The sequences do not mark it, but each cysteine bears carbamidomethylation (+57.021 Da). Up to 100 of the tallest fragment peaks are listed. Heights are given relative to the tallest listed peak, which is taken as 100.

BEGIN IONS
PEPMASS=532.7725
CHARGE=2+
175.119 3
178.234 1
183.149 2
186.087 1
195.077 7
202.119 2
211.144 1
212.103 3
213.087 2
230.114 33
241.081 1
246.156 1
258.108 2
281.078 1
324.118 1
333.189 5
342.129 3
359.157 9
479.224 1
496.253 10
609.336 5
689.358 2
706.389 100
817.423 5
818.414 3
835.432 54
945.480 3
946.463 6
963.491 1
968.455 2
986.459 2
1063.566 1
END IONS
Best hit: TQEPIYSAR [99%]
Modifications: none | Calculated monoisotopic mass: 1063.5298 Da | Mass error: +0.6 ppm | Cleavages seen: 8 of 8 | Protein match: Hemolin (LOC113507179, A0A7E5WY89) | Taxon: Trichoplusia ni | Measured neutral mass: 1063.530 Da | Residues the ladder does not order: none
Fragment annotation: 175.119 -> y1 | 246.156 -> y2 | 333.189 -> y3 | 496.253 -> y4 | 609.336 -> y5 | 706.389 -> y6 | 835.432 -> y7 | 963.491 -> y8 | 230.114 -> b2 | 359.157 -> b3 | 479.224 -> y4-NH3 | 689.358 -> y6-NH3 | 817.423 -> y7-H2O | 945.480 -> y8-H2O | 946.463 -> y8-NH3 | 212.103 -> b2-H2O | 213.087 -> b2-NH3 | 342.129 -> b3-NH3 | 202.119 -> a2 | 183.149 -> int. PI-CO | 211.144 -> int. PI | 258.108 -> int. QE

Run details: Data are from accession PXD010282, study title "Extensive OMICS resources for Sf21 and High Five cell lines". Species listed for the study: Spodoptera frugiperda and Trichoplusia ni. Recorded for this sample: strain: High Five; material: cells; extract: tryptic peptides, high pH reversed-phase prefractionated; method: MaxQuant Andromeda peak list, HCD FTMS. Proteins were proteolysed with trypsin. Fragment m/z values are singly charged equivalents where a charge could be assigned, and as recorded otherwise.